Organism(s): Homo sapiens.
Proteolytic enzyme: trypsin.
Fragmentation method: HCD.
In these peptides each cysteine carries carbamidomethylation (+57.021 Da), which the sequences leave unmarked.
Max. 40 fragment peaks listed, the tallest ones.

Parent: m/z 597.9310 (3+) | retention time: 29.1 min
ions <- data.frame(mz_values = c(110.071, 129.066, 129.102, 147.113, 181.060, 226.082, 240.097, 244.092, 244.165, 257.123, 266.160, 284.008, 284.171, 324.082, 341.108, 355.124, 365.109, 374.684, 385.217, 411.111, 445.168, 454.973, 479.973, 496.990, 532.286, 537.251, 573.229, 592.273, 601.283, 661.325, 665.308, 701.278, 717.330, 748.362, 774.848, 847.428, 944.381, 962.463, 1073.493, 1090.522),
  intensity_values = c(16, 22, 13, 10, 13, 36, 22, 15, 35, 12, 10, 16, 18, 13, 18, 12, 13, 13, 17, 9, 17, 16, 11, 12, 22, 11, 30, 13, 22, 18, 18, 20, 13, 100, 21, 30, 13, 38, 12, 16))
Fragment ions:
147.113	y1 +K
284.171	y2 +H
385.217	y3 +T
532.286	y4 +F
661.325	y5 +E
748.362	y6 +S
374.684	y6^2
847.428	y7 +V
962.463	y8 +D
1090.522	y9 +Q
717.330	y12^2 +SQQ
774.848	y13^2 +D
244.092	b2 +(ac)-SN
129.102	y1-H2O
266.160	y2-H2O
1073.493	y9-NH3
537.251	y9-NH3^2
601.283	y10-NH3^2
665.308	y11-NH3^2
226.082	b2-H2O
341.108	b3-H2O
257.123	int QQ
445.168	int NDSQ
110.071	immonium H
Sequence: (ac)-SNDSQQQDVSEFTHK
Posterior probability: 99%
Calculated mass: 1790.7707 Da | Precursor error: +0.2 ppm | Share of listed intensity explained: 66% | Bond coverage: 11 of 14 | Source protein: Ubiquitin carboxyl-terminal hydrolase 25 (USP25, Q9UHP3) | Protein positions: 255-269 | Residues the ladder does not order: S1-N2, S4-Q6